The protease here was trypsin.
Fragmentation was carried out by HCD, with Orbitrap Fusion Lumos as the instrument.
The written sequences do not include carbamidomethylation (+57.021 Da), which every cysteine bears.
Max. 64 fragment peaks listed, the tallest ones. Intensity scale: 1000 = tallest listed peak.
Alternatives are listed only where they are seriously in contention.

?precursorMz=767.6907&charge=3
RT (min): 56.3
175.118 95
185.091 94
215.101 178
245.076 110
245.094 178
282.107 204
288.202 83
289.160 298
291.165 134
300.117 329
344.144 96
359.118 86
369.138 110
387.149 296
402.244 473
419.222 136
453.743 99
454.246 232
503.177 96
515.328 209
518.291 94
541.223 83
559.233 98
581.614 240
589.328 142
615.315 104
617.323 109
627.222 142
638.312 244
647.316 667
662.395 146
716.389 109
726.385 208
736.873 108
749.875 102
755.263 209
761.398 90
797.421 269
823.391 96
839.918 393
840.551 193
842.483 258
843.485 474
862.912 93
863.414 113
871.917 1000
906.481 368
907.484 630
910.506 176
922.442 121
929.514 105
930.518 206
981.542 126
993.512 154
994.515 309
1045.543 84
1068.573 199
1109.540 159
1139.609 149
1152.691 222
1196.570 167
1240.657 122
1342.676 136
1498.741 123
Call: VDENTPM(ox)EETASALAHAVQSGK (very high)
Modifications: oxidation on M7
Molecular formula: C94H153N27O38S
Calculated monoisotopic mass: 2300.0591 Da
Error: -3.8 ppm
Order not shown by the fragments: V1-D2, S20-K22
Peak annotations: 871.917 (y17++); 839.918 (y17-CH4SO++); 797.421 (y8); 726.385 (y7); 1068.573 (y11); 215.101 (b2); 910.506 (y9); 1139.609 (y12); 589.328 (y6); 419.222 (y4); 291.165 (y3); 981.542 (y10); 1498.741 (y15); 1240.657 (y13); 922.442 (y18++); 863.414 (y17-H2O++ 13C); 749.875 (y15++); 559.233 (b5); 344.144 (b3); 823.391 (y16++); 503.177 (internal PM(ox)EE); 518.291 (y5); 862.912 (y17-H2O++); 359.118 (internal DEN); 541.223 (b5-H2O)